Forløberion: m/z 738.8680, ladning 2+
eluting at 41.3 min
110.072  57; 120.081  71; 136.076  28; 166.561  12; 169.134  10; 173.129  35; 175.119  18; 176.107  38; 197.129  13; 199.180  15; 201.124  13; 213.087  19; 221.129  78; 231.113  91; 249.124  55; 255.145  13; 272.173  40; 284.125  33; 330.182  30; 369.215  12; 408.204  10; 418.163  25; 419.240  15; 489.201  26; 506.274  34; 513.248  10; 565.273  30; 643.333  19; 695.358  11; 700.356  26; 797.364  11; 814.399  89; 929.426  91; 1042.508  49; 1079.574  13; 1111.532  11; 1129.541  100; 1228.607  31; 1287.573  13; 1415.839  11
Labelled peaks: y1 (175.119); y2 (272.173); y3 (419.240); y4 (506.274); y5 (643.333); y6 (700.356); y7 (814.399); y8 (929.426); y9 (1042.508); y10 (1129.541); y10^2 (565.273); y11 (1228.607); b2 (249.124); y2-NH3 (255.145); y7-NH3 (797.364); y9-NH3^2 (513.248); y10-H2O (1111.532); b2-H2O (231.113); b3-H2O (330.182); a2 (221.129); int. TV-CO (173.129); int. TV (201.124); immonium H (110.072); immonium F (120.081)
What it could be:
1. FTVSLDNGHSFPR, probability 0.99
Mass error: +3.9 ppm
Intensity explained: 78%
Protein: Sushi domain-containing protein 2 (SUSD2, Q9UGT4)
Taxon: Homo sapiens
Measured neutral mass: 1475.721 Da
Residues whose order the peaks leave open: F1-T2

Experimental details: This sample is of Homo sapiens origin. Sample details: clinical group: histologically normal; time: adult; material: kidney; extract: basic reversed-phase peptide fractionation; method: basic reversed-phase fractionation, LTQ Orbitrap Velos; fraction: 15. Ion dissociation was performed by HCD.